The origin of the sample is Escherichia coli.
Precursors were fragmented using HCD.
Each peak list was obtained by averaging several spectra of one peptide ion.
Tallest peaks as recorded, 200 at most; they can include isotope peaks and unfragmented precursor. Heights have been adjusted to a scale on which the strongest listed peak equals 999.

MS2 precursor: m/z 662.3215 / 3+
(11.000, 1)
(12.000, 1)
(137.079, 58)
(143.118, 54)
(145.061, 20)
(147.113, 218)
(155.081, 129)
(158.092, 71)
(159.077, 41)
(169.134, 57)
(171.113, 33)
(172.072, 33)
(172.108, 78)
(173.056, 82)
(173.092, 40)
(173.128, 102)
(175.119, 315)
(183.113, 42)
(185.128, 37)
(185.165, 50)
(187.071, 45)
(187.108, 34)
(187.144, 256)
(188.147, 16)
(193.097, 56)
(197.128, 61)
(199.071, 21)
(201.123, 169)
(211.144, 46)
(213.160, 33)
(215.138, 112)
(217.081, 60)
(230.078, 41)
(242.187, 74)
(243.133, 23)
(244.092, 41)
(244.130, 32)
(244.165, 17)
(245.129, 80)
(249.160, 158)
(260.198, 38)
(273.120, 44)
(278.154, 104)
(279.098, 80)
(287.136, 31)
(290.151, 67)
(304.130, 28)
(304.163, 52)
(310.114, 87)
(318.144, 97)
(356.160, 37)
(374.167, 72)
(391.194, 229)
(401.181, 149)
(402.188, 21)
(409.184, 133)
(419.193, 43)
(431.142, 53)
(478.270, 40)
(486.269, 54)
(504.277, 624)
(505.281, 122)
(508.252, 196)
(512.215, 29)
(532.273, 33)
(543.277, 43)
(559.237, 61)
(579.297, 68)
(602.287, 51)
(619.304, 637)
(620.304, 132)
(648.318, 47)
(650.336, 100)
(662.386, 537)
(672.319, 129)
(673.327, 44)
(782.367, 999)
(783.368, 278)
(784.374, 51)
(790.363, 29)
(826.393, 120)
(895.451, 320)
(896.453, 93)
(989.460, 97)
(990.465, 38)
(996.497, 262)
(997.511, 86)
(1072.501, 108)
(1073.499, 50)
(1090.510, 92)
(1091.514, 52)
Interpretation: LKDGED[Methyl]PGYTLYDLSER
Confidence: leaning
Alternative assignments: LKDGE[Methyl]DPGYTLYDLSER (doubtful); LKD[Methyl]GEDPGYTLYDLSER (doubtful)
Too few site-determining ions to place the modification firmly.
Fragment assignments, taking the likeliest candidate:
- 782.367: y6
- 619.304: y5
- 504.277: y4
- 895.451: y7
- 175.119: y1
- 783.368: y6 isotope
- 996.497: y8
- 187.144: internal TL-CO
- 391.194: y3
- 201.123: internal LS
- 620.304: y5 isotope
- 155.081: internal PG
- 672.319: b6
- 505.281: y4 isotope
- 826.393: b8
- 215.138: internal TL
- 1072.501: b10-H2O
- 173.128: internal LS-CO
- 989.460: b9
- 318.144: internal PGY
- 896.453: y7 isotope
- 1090.510: b10
- 997.511: y8 isotope
- 173.056: internal DG
- 279.098: internal YD
- 242.187: b2
- 374.167: y3-NH3
- 158.092: y1-NH3
- 197.128: internal TL-H2O
- 217.081: internal SE
- 486.269: y4-H2O
- 431.142: internal DGED[Methyl]
- 304.163: y2
- 1091.514: b10 isotope
- 784.374: y6 2nd isotope
- 1073.499: b10-H2O isotope
- 648.318: y11-H2O++
- 187.071: internal GE
- 673.327: b6 isotope
- 419.193: internal PGYT
- 543.277: b5
- 183.113: internal LS-H2O
- 159.077: internal GE-CO
- 990.465: b9 isotope
- 532.273: internal PGYTL
- 244.130: y4-NH3++
- 287.136: y2-NH3
- 199.071: internal SE-H2O
- 145.061: internal DG-CO
- 188.147: internal TL-CO isotope